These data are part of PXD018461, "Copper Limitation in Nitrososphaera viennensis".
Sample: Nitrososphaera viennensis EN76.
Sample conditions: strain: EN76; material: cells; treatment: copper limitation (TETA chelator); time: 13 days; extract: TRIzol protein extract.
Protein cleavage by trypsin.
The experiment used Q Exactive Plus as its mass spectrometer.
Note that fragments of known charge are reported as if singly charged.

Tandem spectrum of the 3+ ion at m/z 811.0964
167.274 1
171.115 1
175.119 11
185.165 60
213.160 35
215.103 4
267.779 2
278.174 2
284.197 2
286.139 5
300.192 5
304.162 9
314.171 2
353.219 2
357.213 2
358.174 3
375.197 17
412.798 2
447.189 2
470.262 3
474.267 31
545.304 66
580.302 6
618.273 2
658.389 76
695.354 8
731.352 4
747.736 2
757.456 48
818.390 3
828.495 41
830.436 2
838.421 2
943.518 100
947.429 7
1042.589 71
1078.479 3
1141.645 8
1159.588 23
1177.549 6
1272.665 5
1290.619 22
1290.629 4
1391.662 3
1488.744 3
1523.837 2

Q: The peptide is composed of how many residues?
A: A total of 23 residues.

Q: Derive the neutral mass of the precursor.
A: Computed: 2430.267 Da. Method: (m/z − 1.00728) × 3.

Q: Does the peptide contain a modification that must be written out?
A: Modifications to report: none.

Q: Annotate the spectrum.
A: {"y1 +R": 175.119, "y2 +E": 304.162, "y3 +A": 375.197, "y4 +V": 474.267, "y5 +A": 545.304, "y6 +L": 658.389, "y7 +V": 757.456, "y8 +A": 828.495, "y10 +VD": 1042.589, "y11 +V": 1141.645, "b2 +IV": 213.160, "b3 +S": 300.192, "b8": 830.436, "b9 +L": 943.518, "b11 +SE": 1159.588, "b11^2+": 580.302, "b12 +M": 1290.629, "b13^2+ +V": 695.354, "b14 +V": 1488.744, "y3-17": 358.174, "b4-18": 353.219, "a2": 185.165, "VD internal": 215.103, "AVL internal": 284.197, "VDA internal": 286.139, "VVD internal": 314.171, "SEMV internal": 447.189}

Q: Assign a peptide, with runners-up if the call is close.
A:
1. IVSADSKELSEMVVDAVLAVAER, near certain, 99%